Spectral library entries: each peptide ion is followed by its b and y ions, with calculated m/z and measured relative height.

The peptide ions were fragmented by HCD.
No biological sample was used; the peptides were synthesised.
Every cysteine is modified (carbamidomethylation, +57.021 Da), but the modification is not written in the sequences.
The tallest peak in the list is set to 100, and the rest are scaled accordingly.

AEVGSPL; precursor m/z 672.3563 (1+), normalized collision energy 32
* 201.087 -> 19 "b2",
* 229.155 -> 100 "y2",
* 300.155 -> 5 "b3",
* 316.187 -> 10 "y3",
* 357.177 -> 3 "b4",
* 444.209 -> 7 "b5",
* 472.277 -> 2 "y5"

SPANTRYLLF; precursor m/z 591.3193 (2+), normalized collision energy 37
* 166.086 -> 100 "y1",
* 185.092 -> 40 "b2",
* 256.129 -> 16 "b3",
* 279.170 -> 21 "y2",
* 314.164 -> 8 "b6^2+",
* 395.696 -> 20 "b7^2+",
* 555.318 -> 6 "y4",
* 627.321 -> 28 "b6",
* 711.419 -> 9 "y5",
* 812.466 -> 25 "y6",
* 903.468 -> 51 "b8",
* 926.509 -> 59 "y7",
* 997.547 -> 91 "y8",
* 1016.552 -> 14 "b9",
* 1094.599 -> 8 "y9"

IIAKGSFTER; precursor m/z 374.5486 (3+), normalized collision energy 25
* 175.119 -> 7 "y1",
* 203.108 -> 1 "y3^2+",
* 227.175 -> 8 "b2",
* 304.162 -> 5 "y2",
* 405.209 -> 15 "y3",
* 412.717 -> 60 "y7^2+",
* 448.235 -> 100 "y8^2+",
* 504.777 -> 71 "y9^2+",
* 552.278 -> 6 "y4",
* 639.310 -> 7 "y5",
* 696.331 -> 68 "y6",
* 824.426 -> 8 "y7",
* 895.463 -> 3 "y8"

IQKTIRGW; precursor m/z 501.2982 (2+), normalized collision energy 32
* 205.097 -> 3 "y1",
* 242.150 -> 31 "b2",
* 262.119 -> 1 "y2",
* 380.727 -> 10 "y6^2+",
* 418.220 -> 5 "y3",
* 444.756 -> 7 "y7^2+",
* 471.293 -> 1 "b4",
* 531.304 -> 11 "y4",
* 632.352 -> 55 "y5",
* 760.446 -> 100 "y6",
* 888.505 -> 13 "y7"

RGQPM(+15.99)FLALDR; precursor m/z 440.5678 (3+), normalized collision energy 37
* 171.598 -> 3 "b3^2+",
* 175.119 -> 47 "y1",
* 214.130 -> 5 "b2",
* 220.124 -> 15 "b4^2+",
* 290.146 -> 4 "y2",
* 293.642 -> 4 "b5^2+",
* 294.179 -> 2 "y5^2+",
* 342.188 -> 100 "b3",
* 403.230 -> 10 "y3",
* 439.241 -> 3 "b4",
* 474.267 -> 48 "y4",
* 586.277 -> 22 "b5",
* 587.351 -> 18 "y5",
* 733.345 -> 8 "b6",
* 734.420 -> 16 "y6"

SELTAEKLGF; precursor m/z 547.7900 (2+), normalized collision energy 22
* 166.086 -> 43 "y1",
* 217.082 -> 87 "b2",
* 223.108 -> 42 "y2",
* 330.166 -> 39 "b3",
* 336.192 -> 3 "y3",
* 431.214 -> 21 "b4",
* 439.753 -> 39 "y8^2+",
* 464.287 -> 9 "y4",
* 502.251 -> 5 "b5",
* 504.274 -> 2 "y9^2+",
* 593.329 -> 30 "y5",
* 631.293 -> 4 "b6",
* 664.366 -> 58 "y6",
* 759.388 -> 4 "b7",
* 765.414 -> 100 "y7",
* 878.498 -> 62 "y8"